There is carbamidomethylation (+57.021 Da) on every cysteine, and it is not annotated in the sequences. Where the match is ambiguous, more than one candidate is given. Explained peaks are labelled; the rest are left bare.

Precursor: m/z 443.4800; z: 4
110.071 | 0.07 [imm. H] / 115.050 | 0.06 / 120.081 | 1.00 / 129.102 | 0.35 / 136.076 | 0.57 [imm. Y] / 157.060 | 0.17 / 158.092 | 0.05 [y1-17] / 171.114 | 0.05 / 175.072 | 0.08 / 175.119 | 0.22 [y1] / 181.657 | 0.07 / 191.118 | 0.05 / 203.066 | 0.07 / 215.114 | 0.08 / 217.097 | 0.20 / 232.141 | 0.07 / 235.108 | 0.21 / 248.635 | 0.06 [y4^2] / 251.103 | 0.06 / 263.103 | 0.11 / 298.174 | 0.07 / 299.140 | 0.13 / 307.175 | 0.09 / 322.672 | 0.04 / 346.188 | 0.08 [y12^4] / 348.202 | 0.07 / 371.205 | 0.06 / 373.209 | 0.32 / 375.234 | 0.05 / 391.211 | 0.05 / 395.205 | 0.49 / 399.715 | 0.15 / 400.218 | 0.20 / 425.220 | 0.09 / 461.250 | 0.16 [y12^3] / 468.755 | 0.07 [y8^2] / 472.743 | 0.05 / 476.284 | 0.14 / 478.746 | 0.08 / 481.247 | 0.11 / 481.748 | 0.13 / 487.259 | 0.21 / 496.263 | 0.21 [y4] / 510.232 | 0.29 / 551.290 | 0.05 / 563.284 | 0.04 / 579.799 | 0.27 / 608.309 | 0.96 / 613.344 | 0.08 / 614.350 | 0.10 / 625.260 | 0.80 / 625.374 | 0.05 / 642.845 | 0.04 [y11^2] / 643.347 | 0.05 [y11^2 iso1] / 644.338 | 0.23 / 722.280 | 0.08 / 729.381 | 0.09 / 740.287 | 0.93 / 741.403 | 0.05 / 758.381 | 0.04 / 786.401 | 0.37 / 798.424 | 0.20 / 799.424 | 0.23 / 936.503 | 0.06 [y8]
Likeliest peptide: M(+15.99)ELPGYKPNTKPHSR
Probability: 90%
PTMs: oxidation on M1; Theoretical neutral mass: 1769.8883 Da; Precursor error: +1.5 ppm; Bond coverage: 5 of 14; From protein: Acetolactate synthase large subunit IlvB1 (ilvB1, P9WG41); Residues: 212-226; Organism: Mycobacterium tuberculosis; Observed mass: 1769.891 Da
Another precursor seems to contribute: SDYYGGAHTTVR, 3+, precursor 442.87. Ions: b2 203.066, y3 375.234, y4 476.284, y5 613.344, y7 741.403, y8 798.424

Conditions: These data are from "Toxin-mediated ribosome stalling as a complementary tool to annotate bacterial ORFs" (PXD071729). The specimen is from Mycobacterium tuberculosis H37Rv. For digestion, trypsin was used. Acquisition instrument: Orbitrap Eclipse.